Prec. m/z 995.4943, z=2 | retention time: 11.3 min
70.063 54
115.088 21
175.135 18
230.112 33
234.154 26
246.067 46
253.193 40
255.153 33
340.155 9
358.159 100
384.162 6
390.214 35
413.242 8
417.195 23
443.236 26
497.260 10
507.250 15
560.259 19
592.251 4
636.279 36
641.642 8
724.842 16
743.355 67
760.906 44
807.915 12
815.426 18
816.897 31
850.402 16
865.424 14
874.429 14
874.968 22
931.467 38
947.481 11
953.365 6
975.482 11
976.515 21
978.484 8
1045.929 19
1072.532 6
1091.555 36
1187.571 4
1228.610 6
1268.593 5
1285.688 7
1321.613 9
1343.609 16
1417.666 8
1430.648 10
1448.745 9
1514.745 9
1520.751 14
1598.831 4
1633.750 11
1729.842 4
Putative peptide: LEDLAYGGRPPSSSPATGSK, near certain
Theoretical neutral mass: 1988.9803 Da
Precursor error: -3.2 ppm
Protein: 2-oxoglutarate dehydrogenase, mitochondrial (LOC413768, A0A7M7MNB4)
Protein positions: 1016-1035
Organism: Apis mellifera
Order taken from the database: L1-E2, L4-A5, G8-R9, P11-S13, P15-A16, S19-K20
Fragment matches:
70.063 imm P
230.112 internal ATG
234.154 y2
340.155 b3-H2O
358.159 b3
724.842 y15++
807.915 y17-H2O++
816.897 y17++
850.402 b17++
865.424 y18-H2O++
874.429 y18++
947.481 a9
975.482 b9
1072.532 b10
1228.610 y13
1268.593 y14-NH3
1285.688 y14
1343.609 b13
1430.648 b14
1448.745 y15
1598.831 b16
1729.842 y18-H2O

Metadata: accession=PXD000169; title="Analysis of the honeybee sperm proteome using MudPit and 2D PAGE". The sample derives from Apis mellifera. The digest was prepared with trypsin.